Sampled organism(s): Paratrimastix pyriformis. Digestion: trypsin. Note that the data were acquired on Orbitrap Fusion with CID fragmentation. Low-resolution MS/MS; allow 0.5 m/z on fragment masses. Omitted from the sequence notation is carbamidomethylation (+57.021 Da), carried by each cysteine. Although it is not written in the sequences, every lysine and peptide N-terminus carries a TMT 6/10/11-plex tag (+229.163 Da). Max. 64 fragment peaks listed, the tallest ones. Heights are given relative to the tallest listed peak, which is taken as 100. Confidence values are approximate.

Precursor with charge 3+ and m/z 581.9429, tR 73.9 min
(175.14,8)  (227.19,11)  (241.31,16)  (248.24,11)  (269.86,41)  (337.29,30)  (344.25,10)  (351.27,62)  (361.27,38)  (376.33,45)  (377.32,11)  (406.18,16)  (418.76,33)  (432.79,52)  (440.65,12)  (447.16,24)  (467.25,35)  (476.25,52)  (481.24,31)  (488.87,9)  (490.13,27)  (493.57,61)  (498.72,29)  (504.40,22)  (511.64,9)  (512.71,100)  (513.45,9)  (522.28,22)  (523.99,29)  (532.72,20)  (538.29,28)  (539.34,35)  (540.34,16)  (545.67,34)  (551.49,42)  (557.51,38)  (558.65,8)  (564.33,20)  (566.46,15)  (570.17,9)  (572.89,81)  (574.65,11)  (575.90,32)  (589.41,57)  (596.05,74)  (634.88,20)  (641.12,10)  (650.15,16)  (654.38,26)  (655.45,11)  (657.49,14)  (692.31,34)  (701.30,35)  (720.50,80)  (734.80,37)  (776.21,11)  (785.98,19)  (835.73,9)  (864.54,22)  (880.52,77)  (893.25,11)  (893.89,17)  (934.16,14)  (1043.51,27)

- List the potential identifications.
  NHGYYCMLDSVR (prob. 0.99)

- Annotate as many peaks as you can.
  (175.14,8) [y1]  (227.19,11) [unassigned]  (241.31,16) [b2²⁺]  (248.24,11) [unassigned]  (269.86,41) [b3²⁺]  (337.29,30) [unassigned]  (344.25,10) [b1]  (351.27,62) [b4²⁺]  (361.27,38) [y3]  (376.33,45) [unassigned]  (377.32,11) [unassigned]  (406.18,16) [unassigned]  (418.76,33) [unassigned]  (432.79,52) [b5²⁺]  (440.65,12) [y7²⁺]  (447.16,24) [unassigned]  (467.25,35) [unassigned]  (476.25,52) [y4]  (481.24,31) [b2]  (488.87,9) [unassigned]  (490.13,27) [unassigned]  (493.57,61) [unassigned]  (498.72,29) [unassigned]  (504.40,22) [unassigned]  (511.64,9) [unassigned]  (512.71,100) [b6²⁺]  (513.45,9) [unassigned]  (522.28,22) [y8²⁺]  (523.99,29) [unassigned]  (532.72,20) [unassigned]  (538.29,28) [b3]  (539.34,35) [unassigned]  (540.34,16) [unassigned]  (545.67,34) [unassigned]  (551.49,42) [unassigned]  (557.51,38) [unassigned]  (558.65,8) [unassigned]  (564.33,20) [unassigned]  (566.46,15) [unassigned]  (570.17,9) [unassigned]  (572.89,81) [unassigned]  (574.65,11) [unassigned]  (575.90,32) [unassigned]  (589.41,57) [y5]  (596.05,74) [unassigned]  (634.88,20) [b8²⁺]  (641.12,10) [unassigned]  (650.15,16) [unassigned]  (654.38,26) [unassigned]  (655.45,11) [unassigned]  (657.49,14) [unassigned]  (692.31,34) [b9²⁺]  (701.30,35) [b4 or y11²⁺]  (720.50,80) [y6]  (734.80,37) [unassigned]  (776.21,11) [unassigned]  (785.98,19) [unassigned]  (835.73,9) [unassigned]  (864.54,22) [b5]  (880.52,77) [y7]  (893.25,11) [unassigned]  (893.89,17) [unassigned]  (934.16,14) [unassigned]  (1043.51,27) [y8]

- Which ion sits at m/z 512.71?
  m/z 512.71, ion b6²⁺, the first 6 residues (NHGYYC), charge 2+.